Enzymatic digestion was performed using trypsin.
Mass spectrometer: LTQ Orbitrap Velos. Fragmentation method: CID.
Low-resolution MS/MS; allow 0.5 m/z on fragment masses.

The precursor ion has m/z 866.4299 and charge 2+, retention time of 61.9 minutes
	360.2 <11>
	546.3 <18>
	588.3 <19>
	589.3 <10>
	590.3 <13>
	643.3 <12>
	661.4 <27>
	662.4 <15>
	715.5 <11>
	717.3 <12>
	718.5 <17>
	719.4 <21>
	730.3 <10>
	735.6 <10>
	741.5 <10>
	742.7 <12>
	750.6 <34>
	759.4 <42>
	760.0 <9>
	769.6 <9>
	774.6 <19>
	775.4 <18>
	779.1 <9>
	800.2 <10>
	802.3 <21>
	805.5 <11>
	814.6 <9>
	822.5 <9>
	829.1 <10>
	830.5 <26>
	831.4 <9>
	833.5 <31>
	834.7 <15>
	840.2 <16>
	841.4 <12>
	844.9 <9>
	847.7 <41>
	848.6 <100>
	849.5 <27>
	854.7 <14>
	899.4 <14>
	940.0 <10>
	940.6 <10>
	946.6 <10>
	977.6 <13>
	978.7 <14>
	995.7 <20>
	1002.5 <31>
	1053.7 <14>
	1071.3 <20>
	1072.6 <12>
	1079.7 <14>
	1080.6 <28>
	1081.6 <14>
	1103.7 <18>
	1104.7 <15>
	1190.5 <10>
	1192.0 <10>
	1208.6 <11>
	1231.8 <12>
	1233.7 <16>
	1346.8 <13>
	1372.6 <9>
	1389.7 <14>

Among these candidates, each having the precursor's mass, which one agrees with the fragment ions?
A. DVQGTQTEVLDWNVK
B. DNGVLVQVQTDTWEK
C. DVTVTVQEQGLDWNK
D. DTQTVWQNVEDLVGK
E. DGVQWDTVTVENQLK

A, peptide DVQGTQTEVLDWNVK.

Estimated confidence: firm
Interpreted peaks: 360.2 -> y3, 546.3 -> y4, 661.4 -> y5, 774.6 -> y6, 1002.5 -> y8, 1103.7 -> y9, 1231.8 -> y10, 1389.7 -> y12, 759.4 -> y13++, 730.3 -> b7, 1372.6 -> b12, 750.6 -> y13-H2O++, 1053.7 -> b10-H2O, 662.4 -> y5 isotope, 1104.7 -> y9 isotope